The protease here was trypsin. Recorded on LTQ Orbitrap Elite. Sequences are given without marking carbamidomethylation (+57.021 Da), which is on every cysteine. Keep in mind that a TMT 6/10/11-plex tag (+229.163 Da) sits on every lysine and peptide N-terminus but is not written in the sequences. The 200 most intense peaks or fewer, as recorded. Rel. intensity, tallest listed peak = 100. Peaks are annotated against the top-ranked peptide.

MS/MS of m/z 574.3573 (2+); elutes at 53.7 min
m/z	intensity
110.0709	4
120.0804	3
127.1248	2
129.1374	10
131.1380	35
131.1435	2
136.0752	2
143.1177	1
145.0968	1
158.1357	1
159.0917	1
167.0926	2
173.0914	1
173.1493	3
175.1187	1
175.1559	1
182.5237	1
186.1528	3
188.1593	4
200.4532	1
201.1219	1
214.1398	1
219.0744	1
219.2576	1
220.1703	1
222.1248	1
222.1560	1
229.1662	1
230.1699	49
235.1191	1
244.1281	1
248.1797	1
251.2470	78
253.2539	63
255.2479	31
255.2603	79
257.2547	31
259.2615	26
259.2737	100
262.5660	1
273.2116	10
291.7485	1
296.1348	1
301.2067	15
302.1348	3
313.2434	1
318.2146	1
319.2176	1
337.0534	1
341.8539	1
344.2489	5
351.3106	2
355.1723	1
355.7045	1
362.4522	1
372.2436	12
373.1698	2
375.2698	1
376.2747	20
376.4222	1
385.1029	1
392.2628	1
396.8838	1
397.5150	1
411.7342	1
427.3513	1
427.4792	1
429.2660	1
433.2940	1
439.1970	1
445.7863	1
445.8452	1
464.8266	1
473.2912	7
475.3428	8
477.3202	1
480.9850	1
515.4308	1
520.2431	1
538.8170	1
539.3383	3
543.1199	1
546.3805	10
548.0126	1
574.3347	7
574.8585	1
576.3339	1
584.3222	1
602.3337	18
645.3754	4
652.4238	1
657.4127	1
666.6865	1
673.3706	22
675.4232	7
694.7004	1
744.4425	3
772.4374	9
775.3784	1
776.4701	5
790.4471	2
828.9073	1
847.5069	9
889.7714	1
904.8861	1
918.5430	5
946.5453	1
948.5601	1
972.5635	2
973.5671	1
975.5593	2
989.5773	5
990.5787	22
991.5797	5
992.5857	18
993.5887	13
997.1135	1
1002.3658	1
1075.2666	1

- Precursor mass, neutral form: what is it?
  1146.700 Da, the result of (m/z minus 1.00728) times 2.

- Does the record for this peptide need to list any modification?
  No, none to report.

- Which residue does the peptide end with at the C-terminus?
  That is lysine (K).

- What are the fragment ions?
  376.2747 y1
475.3428 y2
546.3805 y3
675.4232 y4
776.4701 y5
847.5069 y6
301.2067 b1
372.2436 b2
473.2912 b3
602.3337 b4
673.3706 b5
772.4374 b6
657.4127 y4-H2O
584.3222 b4-H2O
273.2116 a1
344.2489 a2
574.3347 a4
645.3754 a5
744.4425 a6
302.1348 internal-ATE
373.1698 internal-ATEA
230.1699 cleaved tag
127.1248 tag reporter
129.1374 tag reporter
131.1380 tag reporter
131.1435 tag reporter

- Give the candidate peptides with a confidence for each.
  AATEAVK
Estimated confidence: confident, 99%
Competing matches: none found

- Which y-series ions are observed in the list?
  y1, y2, y3, y4, y5 and y6.

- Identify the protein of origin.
  T-complex protein 1 subunit eta (MGAL_10B032682, A0A8B6BET1), residues 134 to 140.

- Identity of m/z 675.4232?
  Identity of m/z 675.4232: y4 - the last 4 residues (EAVK), charge 1+.

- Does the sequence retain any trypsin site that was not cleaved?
  There are none.